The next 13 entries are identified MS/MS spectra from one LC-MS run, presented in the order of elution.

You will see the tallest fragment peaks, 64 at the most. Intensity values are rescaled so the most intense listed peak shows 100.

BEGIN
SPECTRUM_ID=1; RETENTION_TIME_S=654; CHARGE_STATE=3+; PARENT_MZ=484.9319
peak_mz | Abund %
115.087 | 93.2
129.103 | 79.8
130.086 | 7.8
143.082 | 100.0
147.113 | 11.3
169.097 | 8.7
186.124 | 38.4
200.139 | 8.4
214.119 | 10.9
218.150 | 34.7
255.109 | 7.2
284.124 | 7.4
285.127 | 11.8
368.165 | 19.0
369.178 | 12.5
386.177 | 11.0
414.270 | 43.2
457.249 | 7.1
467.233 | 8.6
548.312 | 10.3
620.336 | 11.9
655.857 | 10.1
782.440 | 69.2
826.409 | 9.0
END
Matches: {"AAAGSGAGKPAAEPVAK": "90%"}
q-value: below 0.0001 | Measured neutral mass: 1451.774 Da
Explained peaks:
147.11: y1
218.15: y2
414.27: y4
782.44: y8
548.31: y12 2+
620.34: y14 2+
655.86: y15 2+
143.08: b2
214.12: b3
129.10: y1-H2O
130.09: y1-NH3
200.14: y2-H2O
115.09: a2
186.12: a3
169.10: internal PA
369.18: internal PAAE

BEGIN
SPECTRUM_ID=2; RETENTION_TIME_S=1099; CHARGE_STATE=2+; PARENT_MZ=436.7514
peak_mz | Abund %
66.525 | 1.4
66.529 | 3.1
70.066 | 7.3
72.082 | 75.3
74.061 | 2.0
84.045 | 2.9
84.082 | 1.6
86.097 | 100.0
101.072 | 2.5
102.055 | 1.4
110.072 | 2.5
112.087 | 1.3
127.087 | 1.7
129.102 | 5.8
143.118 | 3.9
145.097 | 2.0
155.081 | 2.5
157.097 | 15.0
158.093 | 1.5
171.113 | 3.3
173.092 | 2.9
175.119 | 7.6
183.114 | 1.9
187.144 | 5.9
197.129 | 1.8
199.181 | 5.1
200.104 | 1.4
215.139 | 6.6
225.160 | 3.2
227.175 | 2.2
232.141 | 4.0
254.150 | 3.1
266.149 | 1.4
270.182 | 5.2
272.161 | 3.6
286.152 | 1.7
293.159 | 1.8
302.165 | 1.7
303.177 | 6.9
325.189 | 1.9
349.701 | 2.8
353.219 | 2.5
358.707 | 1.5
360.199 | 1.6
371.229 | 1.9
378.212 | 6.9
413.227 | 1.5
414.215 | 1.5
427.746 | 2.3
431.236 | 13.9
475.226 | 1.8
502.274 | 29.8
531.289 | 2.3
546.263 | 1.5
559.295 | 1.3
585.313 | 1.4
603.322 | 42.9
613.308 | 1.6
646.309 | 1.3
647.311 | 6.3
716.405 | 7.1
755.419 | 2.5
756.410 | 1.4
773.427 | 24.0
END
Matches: {"VGLTAQAGR": "99%"}
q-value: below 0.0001 | Measured neutral mass: 871.488 Da
Explained peaks:
175.12: y1
232.14: y2
303.18: y3
431.24: y4
502.27: y5
603.32: y6
302.17: y6 2+
716.41: y7
358.71: y7 2+
773.43: y8
157.10: b2
270.18: b3
371.23: b4
158.09: y1-NH3
286.15: y3-NH3
413.23: y4-H2O
414.22: y4-NH3
585.31: y6-H2O
293.16: y6-H2O 2+
349.70: y7-H2O 2+
755.42: y8-H2O
378.21: y8-H2O 2+
353.22: b4-H2O
129.10: a2
427.75: parent-H2O 2+
143.12: internal GL-CO
145.10: internal TA-CO
155.08: internal TA-H2O
171.11: internal GL
173.09: internal TA
187.14: internal LT-CO
197.13: internal LT-H2O
200.10: internal AQ
215.14: internal LT
254.15: internal GLT-H2O
272.16: internal GLT
72.08: Imm-V
74.06: Imm-T
84.05: Imm-Q-NH3
86.10: Imm-L/I
101.07: Imm-Q
112.09: Imm-R-NH3

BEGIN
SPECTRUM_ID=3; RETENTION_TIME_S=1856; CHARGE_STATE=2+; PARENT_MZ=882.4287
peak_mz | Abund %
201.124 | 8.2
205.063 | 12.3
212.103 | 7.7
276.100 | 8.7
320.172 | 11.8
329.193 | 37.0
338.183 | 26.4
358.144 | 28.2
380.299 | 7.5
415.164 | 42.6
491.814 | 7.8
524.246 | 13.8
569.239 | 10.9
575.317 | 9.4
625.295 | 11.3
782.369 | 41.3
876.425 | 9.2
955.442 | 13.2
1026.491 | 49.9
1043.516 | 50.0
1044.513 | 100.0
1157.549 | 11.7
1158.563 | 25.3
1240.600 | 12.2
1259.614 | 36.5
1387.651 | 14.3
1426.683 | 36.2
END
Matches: {"SLHGETIAGMTEAHPGR": "90%"}
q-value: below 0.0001 | Measured neutral mass: 1762.843 Da
Explained peaks:
329.19: y3
955.44: y9
1240.60: y12
1426.68: y14
782.37: y15 2+
201.12: b2
338.18: b3
524.25: b5
625.30: b6
320.17: b3-H2O

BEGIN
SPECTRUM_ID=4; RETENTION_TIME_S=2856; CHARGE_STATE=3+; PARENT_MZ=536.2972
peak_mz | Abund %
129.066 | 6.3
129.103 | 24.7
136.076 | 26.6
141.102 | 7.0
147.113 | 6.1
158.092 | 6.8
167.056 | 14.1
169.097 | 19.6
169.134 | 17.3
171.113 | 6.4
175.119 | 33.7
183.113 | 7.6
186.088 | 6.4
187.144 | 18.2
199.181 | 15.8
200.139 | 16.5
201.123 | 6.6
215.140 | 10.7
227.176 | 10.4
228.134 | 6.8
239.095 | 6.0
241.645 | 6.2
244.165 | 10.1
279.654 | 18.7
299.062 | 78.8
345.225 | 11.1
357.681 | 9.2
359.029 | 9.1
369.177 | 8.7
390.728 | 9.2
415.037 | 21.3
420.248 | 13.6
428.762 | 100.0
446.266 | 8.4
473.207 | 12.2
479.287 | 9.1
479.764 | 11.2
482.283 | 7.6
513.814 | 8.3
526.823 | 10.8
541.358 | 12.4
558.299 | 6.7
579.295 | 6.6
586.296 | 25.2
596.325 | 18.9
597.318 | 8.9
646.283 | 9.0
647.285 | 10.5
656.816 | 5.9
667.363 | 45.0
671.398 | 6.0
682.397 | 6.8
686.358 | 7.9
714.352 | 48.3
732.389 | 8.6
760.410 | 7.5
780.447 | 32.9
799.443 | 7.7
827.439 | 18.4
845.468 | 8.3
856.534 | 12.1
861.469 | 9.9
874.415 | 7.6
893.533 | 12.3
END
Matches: {"SRGDGLQILANHGIR": "99%"}
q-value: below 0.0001 | Measured neutral mass: 1605.870 Da
Explained peaks:
175.12: y1
345.23: y3
482.28: y4
241.65: y4 2+
596.33: y5
667.36: y6
780.45: y7
390.73: y7 2+
893.53: y8
473.21: b5
586.30: b6
714.35: b7
357.68: b7 2+
827.44: b8
158.09: y1-NH3
579.30: y5-NH3
558.30: a6
686.36: a7
799.44: a8

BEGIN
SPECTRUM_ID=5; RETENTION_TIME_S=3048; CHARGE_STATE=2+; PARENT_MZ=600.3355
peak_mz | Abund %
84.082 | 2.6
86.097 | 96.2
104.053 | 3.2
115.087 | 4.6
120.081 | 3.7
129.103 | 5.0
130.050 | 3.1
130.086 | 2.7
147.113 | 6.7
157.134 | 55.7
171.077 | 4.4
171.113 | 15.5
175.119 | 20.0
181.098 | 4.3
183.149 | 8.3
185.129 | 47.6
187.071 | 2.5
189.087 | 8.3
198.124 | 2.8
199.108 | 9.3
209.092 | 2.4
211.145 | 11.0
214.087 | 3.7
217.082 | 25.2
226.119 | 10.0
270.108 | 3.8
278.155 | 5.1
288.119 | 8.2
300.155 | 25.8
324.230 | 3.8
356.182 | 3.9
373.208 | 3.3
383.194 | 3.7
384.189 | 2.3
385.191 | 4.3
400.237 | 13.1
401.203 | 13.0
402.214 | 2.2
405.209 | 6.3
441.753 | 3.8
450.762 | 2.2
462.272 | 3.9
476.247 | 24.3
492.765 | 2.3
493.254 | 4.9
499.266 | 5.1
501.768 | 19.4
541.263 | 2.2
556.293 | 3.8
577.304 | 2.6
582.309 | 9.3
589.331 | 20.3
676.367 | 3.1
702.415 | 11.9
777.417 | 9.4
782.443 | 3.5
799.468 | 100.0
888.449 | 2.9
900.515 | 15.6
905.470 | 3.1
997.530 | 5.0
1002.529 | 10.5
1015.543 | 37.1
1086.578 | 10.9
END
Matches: {"LADTPLIATER": "99%"}
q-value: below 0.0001 | Measured neutral mass: 1198.656 Da
Explained peaks:
175.12: y1
405.21: y3
476.25: y4
589.33: y5
702.42: y6
799.47: y7
400.24: y7 2+
900.52: y8
450.76: y8 2+
1015.54: y9
1086.58: y10
185.13: b2
300.16: b3
401.20: b4
782.44: y7-NH3
441.75: y8-H2O 2+
997.53: y9-H2O
499.27: y9-H2O 2+
383.19: b4-H2O
157.13: a2
373.21: a4
171.11: internal TP-CO
181.10: internal TP-H2O
183.15: internal PL-CO
187.07: internal AD
189.09: internal DT-CO
199.11: internal TP
211.15: internal PL
217.08: internal DT
270.11: internal ADT-H2O
288.12: internal ADT
324.23: internal PLI
86.10: Imm-L/I

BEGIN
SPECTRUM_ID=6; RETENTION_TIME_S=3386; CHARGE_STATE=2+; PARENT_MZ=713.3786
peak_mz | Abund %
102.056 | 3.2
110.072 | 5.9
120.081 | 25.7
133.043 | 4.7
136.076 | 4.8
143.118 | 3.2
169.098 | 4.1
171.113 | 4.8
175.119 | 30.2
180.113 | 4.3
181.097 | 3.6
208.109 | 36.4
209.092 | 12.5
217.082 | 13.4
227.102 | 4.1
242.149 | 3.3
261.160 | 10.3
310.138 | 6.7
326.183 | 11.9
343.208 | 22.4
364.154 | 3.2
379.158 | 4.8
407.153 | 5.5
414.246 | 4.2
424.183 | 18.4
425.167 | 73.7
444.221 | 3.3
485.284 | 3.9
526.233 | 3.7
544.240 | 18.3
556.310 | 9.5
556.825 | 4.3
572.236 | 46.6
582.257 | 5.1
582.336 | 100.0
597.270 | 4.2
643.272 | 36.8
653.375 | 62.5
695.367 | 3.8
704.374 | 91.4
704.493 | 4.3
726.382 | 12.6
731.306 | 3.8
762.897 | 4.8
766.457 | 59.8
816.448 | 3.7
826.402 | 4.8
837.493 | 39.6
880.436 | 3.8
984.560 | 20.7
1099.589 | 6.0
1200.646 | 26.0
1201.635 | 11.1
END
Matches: {"QPTDFALAPAAPAR": "99%"}
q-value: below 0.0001 | Measured neutral mass: 1424.743 Da
Explained peaks:
175.12: y1
343.21: y3
414.25: y4
485.28: y5
582.34: y6
653.38: y7
766.46: y8
837.49: y9
984.56: y10
1099.59: y11
1200.65: y12
326.18: y3-NH3
208.11: b2-H2O
209.09: b2-NH3
310.14: b3-NH3
424.18: b4-H2O
425.17: b4-NH3
572.24: b5-NH3
643.27: b6-NH3
826.40: b8-H2O
704.37: parent-H2O 2+
169.10: internal AP
217.08: internal TD
120.08: Imm-F

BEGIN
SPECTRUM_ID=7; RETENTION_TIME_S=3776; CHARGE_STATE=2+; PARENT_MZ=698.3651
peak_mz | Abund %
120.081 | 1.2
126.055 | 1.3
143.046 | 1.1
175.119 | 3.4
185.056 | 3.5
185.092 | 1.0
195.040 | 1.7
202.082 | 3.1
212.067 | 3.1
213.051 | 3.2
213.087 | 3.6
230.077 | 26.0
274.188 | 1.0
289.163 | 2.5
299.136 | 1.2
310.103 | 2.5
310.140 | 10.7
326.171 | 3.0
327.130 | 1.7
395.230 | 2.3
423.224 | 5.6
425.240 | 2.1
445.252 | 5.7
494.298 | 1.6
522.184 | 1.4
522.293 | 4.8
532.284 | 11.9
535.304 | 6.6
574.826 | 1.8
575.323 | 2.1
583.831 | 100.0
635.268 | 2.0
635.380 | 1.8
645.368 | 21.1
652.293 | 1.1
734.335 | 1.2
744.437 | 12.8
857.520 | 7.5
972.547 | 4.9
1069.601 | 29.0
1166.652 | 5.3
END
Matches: {"DNPPDLVLSGVNR": "99%"}
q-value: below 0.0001 | Measured neutral mass: 1394.716 Da
Explained peaks:
175.12: y1
289.16: y2
445.25: y4
532.28: y5
645.37: y6
744.44: y7
857.52: y8
972.55: y9
1069.60: y10
535.30: y10 2+
1166.65: y11
583.83: y11 2+
230.08: b2
327.13: b3
652.29: b6
574.83: y11-H2O 2+
575.32: y11-NH3 2+
212.07: b2-H2O
213.05: b2-NH3
310.10: b3-NH3
522.18: b5-NH3
635.27: b6-NH3
734.34: b7-NH3
202.08: a2
299.14: a3
185.09: internal PD-CO
213.09: internal PD
310.14: internal PPD
326.17: internal PDL
423.22: internal PPDL
425.24: internal PDLV
522.29: internal PPDLV
635.38: internal PPDLVL

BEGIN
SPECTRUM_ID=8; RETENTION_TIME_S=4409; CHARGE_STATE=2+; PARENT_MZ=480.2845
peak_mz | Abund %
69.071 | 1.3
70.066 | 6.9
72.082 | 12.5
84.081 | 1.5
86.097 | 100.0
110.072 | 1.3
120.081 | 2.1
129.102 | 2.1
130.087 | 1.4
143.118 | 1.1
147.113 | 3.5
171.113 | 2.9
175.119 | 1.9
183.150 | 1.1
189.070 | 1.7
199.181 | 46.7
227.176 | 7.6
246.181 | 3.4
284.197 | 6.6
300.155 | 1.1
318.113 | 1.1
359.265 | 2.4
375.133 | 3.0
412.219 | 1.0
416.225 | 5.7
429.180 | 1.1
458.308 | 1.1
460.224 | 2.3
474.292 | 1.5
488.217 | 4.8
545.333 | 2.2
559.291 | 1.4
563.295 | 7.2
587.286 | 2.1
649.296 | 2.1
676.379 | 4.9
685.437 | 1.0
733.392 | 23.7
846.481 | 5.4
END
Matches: {"LIGMADLVK": "99%"}
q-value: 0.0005 | Measured neutral mass: 958.554 Da
Explained peaks:
147.11: y1
246.18: y2
359.27: y3
474.29: y4
545.33: y5
733.39: y7
846.48: y8
227.18: b2
284.20: b3
129.10: y1-H2O
130.09: y1-NH3
199.18: a2
143.12: internal IG-CO
171.11: internal IG
189.07: internal GM
300.16: internal ADL
318.11: internal MAD
375.13: internal GMAD
72.08: Imm-V
84.08: Imm-K-NH3
86.10: Imm-L/I

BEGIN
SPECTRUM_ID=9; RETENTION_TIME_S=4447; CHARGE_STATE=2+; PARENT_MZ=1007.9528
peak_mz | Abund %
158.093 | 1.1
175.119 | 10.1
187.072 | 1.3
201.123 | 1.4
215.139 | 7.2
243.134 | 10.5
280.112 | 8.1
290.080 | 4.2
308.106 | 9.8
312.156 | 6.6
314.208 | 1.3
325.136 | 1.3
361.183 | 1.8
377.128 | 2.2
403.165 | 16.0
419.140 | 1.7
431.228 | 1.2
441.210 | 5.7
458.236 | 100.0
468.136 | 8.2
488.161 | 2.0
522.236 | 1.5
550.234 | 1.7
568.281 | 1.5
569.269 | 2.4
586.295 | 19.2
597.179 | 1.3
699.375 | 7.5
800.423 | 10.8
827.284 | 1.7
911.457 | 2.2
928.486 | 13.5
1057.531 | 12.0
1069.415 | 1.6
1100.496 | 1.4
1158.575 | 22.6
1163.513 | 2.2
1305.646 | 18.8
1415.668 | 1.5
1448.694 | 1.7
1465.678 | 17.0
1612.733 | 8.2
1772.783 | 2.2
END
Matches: {"IEC[+57.0215]FC[+57.0215]FTEQTLQPGER": "99%"}
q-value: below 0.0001 | Measured neutral mass: 2013.891 Da
Explained peaks:
175.12: y1
361.18: y3
458.24: y4
586.30: y5
699.38: y6
800.42: y7
928.49: y8
1057.53: y9
1158.58: y10
1305.65: y11
1465.68: y12
1612.73: y13
1772.78: y14
243.13: b2
403.17: b3
550.23: b4
158.09: y1-NH3
441.21: y4-NH3
568.28: y5-H2O
569.27: y5-NH3
911.46: y8-NH3
1069.42: b8-H2O
215.14: a2
522.24: a4
187.07: internal GE
280.11: internal C[+57.0215]F-CO
290.08: internal EC[+57.0215]
308.11: internal C[+57.0215]F
468.14: internal C[+57.0215]FC[+57.0215]
597.18: internal EC[+57.0215]FC[+57.0215]

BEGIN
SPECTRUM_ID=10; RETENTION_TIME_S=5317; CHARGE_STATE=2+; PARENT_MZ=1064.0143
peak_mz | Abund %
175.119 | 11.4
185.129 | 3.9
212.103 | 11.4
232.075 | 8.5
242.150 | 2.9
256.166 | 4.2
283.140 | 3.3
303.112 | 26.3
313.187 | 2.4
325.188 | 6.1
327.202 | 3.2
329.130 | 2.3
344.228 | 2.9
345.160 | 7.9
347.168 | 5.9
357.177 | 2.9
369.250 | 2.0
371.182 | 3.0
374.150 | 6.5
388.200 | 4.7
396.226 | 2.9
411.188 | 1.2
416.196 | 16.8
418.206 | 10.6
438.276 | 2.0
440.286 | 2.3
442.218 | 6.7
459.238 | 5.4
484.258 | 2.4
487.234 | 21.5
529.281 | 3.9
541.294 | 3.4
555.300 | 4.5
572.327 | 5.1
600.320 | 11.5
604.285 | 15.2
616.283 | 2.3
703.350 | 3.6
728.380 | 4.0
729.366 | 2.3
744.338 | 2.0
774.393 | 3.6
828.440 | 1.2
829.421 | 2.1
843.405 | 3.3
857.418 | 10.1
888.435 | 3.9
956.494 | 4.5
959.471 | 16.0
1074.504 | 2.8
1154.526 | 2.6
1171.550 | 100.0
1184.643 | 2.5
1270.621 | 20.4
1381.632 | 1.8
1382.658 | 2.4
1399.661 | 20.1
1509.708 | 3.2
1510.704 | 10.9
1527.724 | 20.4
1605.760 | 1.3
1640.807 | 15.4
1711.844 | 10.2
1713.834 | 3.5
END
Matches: {"AC[+57.0215]ALALQEVPDANAVWAGDR": "99%"}
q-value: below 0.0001 | Measured neutral mass: 2126.014 Da
Explained peaks:
175.12: y1
347.17: y3
418.21: y4
604.29: y5
703.35: y6
774.39: y7
888.44: y8
959.47: y9
1074.50: y10
1171.55: y11
1270.62: y12
1399.66: y13
1527.72: y14
1640.81: y15
1711.84: y16
232.08: b2
303.11: b3
416.20: b4
487.23: b5
600.32: b6
728.38: b7
857.42: b8
956.49: b9
1154.53: y11-NH3
1509.71: y14-H2O
1510.70: y14-NH3
388.20: a4
459.24: a5
572.33: a6
829.42: a8
185.13: internal AL
242.15: internal LQ
256.17: internal ALA
313.19: internal ALQ
345.16: internal C[+57.0215]AL
357.18: internal QEV
369.25: internal ALAL

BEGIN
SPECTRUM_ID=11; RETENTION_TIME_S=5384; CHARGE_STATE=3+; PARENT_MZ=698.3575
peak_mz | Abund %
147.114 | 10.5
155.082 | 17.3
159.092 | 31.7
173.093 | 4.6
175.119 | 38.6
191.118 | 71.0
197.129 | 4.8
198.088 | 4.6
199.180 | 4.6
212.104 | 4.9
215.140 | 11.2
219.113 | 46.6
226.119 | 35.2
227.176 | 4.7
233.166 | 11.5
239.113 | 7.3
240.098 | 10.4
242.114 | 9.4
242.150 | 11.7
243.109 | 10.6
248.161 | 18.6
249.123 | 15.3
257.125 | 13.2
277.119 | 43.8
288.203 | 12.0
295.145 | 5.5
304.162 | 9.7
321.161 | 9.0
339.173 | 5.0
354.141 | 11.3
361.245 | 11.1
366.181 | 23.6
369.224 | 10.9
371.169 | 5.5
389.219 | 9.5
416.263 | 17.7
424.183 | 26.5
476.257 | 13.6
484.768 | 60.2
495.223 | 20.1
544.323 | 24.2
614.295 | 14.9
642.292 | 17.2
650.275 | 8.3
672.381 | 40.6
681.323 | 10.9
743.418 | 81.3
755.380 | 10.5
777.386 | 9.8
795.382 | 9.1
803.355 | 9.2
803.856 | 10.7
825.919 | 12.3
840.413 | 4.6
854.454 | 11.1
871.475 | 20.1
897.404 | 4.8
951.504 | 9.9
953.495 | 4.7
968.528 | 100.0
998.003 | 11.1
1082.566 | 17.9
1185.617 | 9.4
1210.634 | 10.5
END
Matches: {"AFFEFIQQNPQAQQQLR": "99%"}
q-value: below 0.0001 | Measured neutral mass: 2092.051 Da
Explained peaks:
175.12: y1
288.20: y2
416.26: y3
544.32: y4
672.38: y5
743.42: y6
871.48: y7
968.53: y8
484.77: y8 2+
1082.57: y9
1210.63: y10
219.11: b2
366.18: b3
495.22: b4
642.29: b5
755.38: b6
854.45: y7-NH3
951.50: y8-NH3
476.26: y8-NH3 2+
191.12: a2
614.30: a5
212.10: internal NP
226.12: internal PQ
242.15: internal IQ
243.11: internal QN
249.12: internal FE-CO
257.13: internal QQ
277.12: internal FE
295.15: internal FF
371.17: internal QQN
389.22: internal FIQ

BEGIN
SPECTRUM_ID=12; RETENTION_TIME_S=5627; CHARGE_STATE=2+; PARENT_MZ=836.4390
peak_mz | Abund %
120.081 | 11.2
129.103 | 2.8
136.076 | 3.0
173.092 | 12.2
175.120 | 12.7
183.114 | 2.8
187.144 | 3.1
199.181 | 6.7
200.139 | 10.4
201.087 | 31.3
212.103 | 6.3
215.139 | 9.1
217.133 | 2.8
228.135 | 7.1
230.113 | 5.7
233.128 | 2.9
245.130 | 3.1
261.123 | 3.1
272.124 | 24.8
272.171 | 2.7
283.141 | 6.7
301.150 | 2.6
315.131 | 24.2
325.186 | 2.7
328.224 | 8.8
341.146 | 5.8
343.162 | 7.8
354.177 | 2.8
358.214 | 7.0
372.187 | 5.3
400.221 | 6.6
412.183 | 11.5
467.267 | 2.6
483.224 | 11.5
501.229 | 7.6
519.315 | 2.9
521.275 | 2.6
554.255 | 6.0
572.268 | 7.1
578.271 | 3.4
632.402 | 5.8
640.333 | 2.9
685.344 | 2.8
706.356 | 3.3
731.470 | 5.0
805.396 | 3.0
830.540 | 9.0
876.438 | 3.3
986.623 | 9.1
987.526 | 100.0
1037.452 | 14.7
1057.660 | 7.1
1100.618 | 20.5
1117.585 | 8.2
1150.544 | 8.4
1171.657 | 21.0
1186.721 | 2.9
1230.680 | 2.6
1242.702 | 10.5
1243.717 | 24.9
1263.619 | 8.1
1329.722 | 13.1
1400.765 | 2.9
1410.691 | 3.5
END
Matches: {"AEAASAALPALMLSAER": "99%"}
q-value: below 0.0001 | Measured neutral mass: 1670.863 Da
Explained peaks:
175.12: y1
706.36: y6
987.53: y9
1100.62: y10
1171.66: y11
1242.70: y12
1329.72: y13
1400.77: y14
201.09: b2
272.12: b3
343.16: b4
501.23: b6
572.27: b7
685.34: b8
412.18: b5-H2O
483.22: b6-H2O
554.26: b7-H2O
173.09: a2
212.10: internal AAS-H2O
230.11: internal AAS
245.13: internal LM
301.15: internal AASA
358.21: internal LML
Likely co-fragmented peptide: AENIGEAGVVVISTAIK [z=2] - b3 315.13, y5 519.32, y6 632.40, y7 731.47, y8 830.54, y10 986.62, y11 1057.66

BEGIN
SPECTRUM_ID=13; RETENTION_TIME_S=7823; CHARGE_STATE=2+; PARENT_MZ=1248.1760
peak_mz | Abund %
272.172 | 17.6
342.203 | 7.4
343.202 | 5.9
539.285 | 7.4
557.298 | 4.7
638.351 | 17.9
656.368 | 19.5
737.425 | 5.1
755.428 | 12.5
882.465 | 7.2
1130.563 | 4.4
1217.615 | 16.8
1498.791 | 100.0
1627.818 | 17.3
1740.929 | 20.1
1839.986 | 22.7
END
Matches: {"DIIAGSVVLEPLASFTPEGEVVPR": "90%"}
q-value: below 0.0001 | Measured neutral mass: 2494.337 Da
Explained peaks:
272.17: y2
882.47: y8
1130.56: y10
1217.62: y11
1498.79: y14
1627.82: y15
1740.93: y16
342.20: b3
557.30: b6
656.37: b7
755.43: b8
1839.99: b18
539.29: b6-H2O
638.35: b7-H2O
737.43: b8-H2O

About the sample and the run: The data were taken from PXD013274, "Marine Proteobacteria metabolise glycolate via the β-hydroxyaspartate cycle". Organism of origin: Paracoccus denitrificans PD1222. Mid-exponential cells in minimal medium with succinate or glycolate; SDS lysis with heat and sonication, TCEP reduction, iodoacetamide alkylation, SP3 cleanup, trypsin digestion, C18 desalting; LC-MS/MS on Q Exactive. Sample details: strain: PD1222; material: cells; time: mid-exponential phase; extract: SDS lysate, tryptic peptides (SP3). The protein sample was treated with trypsin for digestion. Spectra were acquired on Q Exactive.